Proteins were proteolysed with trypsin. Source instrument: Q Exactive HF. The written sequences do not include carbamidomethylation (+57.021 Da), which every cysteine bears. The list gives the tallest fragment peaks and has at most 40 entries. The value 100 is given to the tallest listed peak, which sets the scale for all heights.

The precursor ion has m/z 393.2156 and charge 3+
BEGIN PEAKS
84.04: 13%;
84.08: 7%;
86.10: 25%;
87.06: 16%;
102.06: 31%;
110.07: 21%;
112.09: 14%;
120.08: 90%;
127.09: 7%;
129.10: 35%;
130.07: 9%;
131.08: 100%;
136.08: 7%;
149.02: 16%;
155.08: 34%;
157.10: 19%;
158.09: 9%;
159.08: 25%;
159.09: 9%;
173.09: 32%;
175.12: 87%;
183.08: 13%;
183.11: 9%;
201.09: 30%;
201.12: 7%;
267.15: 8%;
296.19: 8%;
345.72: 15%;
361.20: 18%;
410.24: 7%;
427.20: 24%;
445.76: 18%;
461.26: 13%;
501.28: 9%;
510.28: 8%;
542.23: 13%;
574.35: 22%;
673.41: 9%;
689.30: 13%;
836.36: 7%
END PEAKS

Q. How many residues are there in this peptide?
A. It contains 10 residues.

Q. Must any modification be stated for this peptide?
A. No, none to report.

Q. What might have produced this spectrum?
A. SAEAEVLFRR (firm, 99%)

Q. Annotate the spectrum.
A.
131.08: a2
120.08: imm F
175.12: y1
173.09: AE-CO internal
102.06: imm E
201.09: AE internal
86.10: imm L/I
159.08: b2
574.35: y4-NH3
445.76: y7 2+
345.72: y5 2+
112.09: imm R-NH3
84.04: imm E-H2O
461.26: y3-NH3
183.08: AE-H2O internal
673.41: y5-NH3
501.28: y8-H2O 2+
158.09: y1-NH3
296.19: y4 2+
510.28: y8 2+
410.24: y6 2+

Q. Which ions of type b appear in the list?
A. b2.

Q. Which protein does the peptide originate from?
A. Uncharacterized conserved protein, circularly permuted ATPgrasp superfamily (SAMN04488557_3098, A0A1I7NRK5, Hyphomicrobium facile), residues 38 to 47.